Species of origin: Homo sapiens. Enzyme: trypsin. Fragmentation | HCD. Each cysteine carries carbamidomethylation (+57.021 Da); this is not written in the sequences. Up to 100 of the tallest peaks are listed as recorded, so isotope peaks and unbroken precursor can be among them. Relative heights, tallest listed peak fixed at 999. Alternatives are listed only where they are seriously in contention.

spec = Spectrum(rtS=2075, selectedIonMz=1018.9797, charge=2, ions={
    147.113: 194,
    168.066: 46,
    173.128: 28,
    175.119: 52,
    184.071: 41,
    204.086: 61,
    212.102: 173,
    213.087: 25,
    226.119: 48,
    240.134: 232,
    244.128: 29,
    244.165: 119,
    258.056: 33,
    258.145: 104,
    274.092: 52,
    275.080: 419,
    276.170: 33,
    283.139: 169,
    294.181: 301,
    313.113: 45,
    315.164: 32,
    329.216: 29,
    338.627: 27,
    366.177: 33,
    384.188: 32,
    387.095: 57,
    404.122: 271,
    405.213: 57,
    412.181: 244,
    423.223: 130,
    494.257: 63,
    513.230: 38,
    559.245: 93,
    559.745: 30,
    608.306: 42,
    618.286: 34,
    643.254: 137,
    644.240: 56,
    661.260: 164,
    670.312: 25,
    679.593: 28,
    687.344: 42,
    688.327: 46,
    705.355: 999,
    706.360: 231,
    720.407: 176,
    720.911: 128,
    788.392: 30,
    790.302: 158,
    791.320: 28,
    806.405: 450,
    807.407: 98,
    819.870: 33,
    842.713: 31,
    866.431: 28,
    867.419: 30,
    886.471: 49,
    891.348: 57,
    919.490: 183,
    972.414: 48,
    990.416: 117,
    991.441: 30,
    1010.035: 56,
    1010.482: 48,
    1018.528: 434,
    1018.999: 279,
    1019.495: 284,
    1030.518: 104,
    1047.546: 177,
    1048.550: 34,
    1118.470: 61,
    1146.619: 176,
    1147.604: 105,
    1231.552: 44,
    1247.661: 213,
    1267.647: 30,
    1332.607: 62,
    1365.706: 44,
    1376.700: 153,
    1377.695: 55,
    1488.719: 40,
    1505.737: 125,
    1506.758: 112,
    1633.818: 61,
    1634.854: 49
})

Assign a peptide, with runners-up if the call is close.
NCEKEETVQLTPNAEFK
Conf.: high, 99%

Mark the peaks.
147.113 (y1), 212.102 (internal PN), 240.134 (internal EK-18), 258.056 (b2-17), 258.145 (internal EK), 275.080 (b2), 276.170 (y2-18), 283.139 (internal PNA), 294.181 (y2), 384.188 (internal TPNA), 387.095 (b3-17), 404.122 (b3), 405.213 (y3-18), 412.181 (internal PNAE), 423.223 (y3), 494.257 (y4), 608.306 (y5), 643.254 (b5-18), 644.240 (b5-17), 661.260 (b5), 687.344 (y6-18), 688.327 (y6-17), 705.355 (y6), 706.360 (y6+i), 788.392 (y7-18), 790.302 (b6), 806.405 (y7), 807.407 (y7+i), 891.348 (b7), 919.490 (y8), 972.414 (b8-18), 990.416 (b8), 1030.518 (y9-17), 1047.546 (y9), 1048.550 (y9+i), 1118.470 (b9), 1146.619 (y10), 1231.552 (b10), 1247.661 (y11), 1332.607 (b11), 1376.700 (y12), 1377.695 (y12+i), 1488.719 (y13-17), 1505.737 (y13)

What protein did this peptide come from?
Cas scaffolding protein family member 4 (CASS4, Q9NQ75), residues 591 to 607.

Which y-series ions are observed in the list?
y1, y2, y3, y4, y5, y6, y7, y8, y9, y10, y11, y12 and y13.

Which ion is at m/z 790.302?
mz=790.302; ion=b6; description=the first 6 residues (NCEKEE), charge 1+